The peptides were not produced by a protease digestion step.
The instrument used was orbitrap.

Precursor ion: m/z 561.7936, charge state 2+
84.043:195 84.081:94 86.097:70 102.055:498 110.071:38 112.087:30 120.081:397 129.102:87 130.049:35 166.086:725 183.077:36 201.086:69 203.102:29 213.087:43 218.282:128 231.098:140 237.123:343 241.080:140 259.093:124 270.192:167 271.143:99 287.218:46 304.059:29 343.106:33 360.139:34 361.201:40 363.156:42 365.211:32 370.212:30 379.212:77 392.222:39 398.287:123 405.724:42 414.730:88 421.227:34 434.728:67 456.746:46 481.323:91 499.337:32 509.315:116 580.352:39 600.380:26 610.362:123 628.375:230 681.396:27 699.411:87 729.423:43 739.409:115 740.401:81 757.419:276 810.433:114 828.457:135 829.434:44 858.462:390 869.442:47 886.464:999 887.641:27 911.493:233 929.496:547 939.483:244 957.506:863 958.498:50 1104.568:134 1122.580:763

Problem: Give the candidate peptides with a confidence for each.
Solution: RIKTEEEAF (0.99)

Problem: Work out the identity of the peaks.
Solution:
* 166.086 = y1
* 237.123 = y2
* 270.192 = b2
* 398.287 = b3
* 499.337 = b4
* 628.375 = b5
* 757.419 = b6
* 379.212 = b6^2+
* 886.464 = b7
* 957.506 = b8
* 481.323 = b4-H2O
* 610.362 = b5-H2O
* 739.409 = b6-H2O
* 740.401 = b6-NH3
* 370.212 = b6-H2O^2+
* 869.442 = b7-NH3
* 434.728 = b7-H2O^2+
* 939.483 = b8-H2O
* 600.380 = a5
* 729.423 = a6
* 858.462 = a7
* 1122.580 = precursor
* 183.077 = internal EA-H2O
* 201.086 = internal EA
* 203.102 = internal TE-CO
* 213.087 = internal TE-H2O
* 231.098 = internal TE
* 241.080 = internal EE-H2O
* 259.093 = internal EE
* 360.139 = internal TEE
* 84.043 = imm(E-H2O)
* 84.081 = imm(K-NH3)
* 86.097 = imm(L/I)
* 102.055 = imm(E)
* 112.087 = imm(R-NH3)
* 120.081 = imm(F)

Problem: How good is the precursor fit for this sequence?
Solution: The computed m/z is 561.7931; the error is therefore +0.9 ppm.